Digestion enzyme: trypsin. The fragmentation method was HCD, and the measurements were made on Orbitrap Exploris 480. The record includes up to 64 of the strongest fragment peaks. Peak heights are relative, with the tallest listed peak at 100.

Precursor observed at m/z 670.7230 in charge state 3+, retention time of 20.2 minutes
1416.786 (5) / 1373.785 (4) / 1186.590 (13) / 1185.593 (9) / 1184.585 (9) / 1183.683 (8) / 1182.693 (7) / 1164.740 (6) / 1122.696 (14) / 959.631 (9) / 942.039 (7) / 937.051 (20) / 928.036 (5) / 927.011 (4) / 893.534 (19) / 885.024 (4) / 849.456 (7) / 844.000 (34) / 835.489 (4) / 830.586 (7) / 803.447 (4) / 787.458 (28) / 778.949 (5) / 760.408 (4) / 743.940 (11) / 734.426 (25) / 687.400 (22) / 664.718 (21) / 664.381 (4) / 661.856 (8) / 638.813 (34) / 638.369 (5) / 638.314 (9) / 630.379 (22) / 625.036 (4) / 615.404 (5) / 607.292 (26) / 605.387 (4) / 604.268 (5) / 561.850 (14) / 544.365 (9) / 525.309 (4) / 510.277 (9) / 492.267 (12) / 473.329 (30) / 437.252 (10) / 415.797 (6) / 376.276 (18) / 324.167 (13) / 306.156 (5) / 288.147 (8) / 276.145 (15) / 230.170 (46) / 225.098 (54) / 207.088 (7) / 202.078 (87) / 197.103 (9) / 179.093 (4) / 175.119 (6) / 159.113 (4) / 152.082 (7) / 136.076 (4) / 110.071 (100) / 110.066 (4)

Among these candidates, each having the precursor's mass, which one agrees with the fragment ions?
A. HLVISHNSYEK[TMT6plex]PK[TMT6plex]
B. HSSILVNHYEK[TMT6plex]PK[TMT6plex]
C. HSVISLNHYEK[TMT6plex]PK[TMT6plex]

C, i.e. HSVISLNHYEK[TMT6plex]PK[TMT6plex]. Series b and y, matched ions: 9 for A, 13 for B and 18 for C.

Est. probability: 99%
Annotation: 110.071: imm. H; 136.076: imm. Y; 197.103: a2; 207.088: b2-H2O; 225.098: b2; 230.170: intact tag; 306.156: b3-H2O; 324.167: b3; 376.276: y1; 415.797: y3²⁺; 437.252: b4; 473.329: y2; 561.850: y5²⁺; 625.036: y12³⁺; 630.379: y6²⁺; 664.718: parent-H2O³⁺; 687.400: y7²⁺; 743.940: y8²⁺; 760.408: b11-H2O²⁺; 778.949: y9-NH3²⁺; 787.458: y9²⁺; 830.586: y3; 835.489: y10-NH3²⁺; 844.000: y10²⁺; 885.024: y11-NH3²⁺; 893.534: y11²⁺; 937.051: y12²⁺; 959.631: y4; 1122.696: y5; 1373.785: y7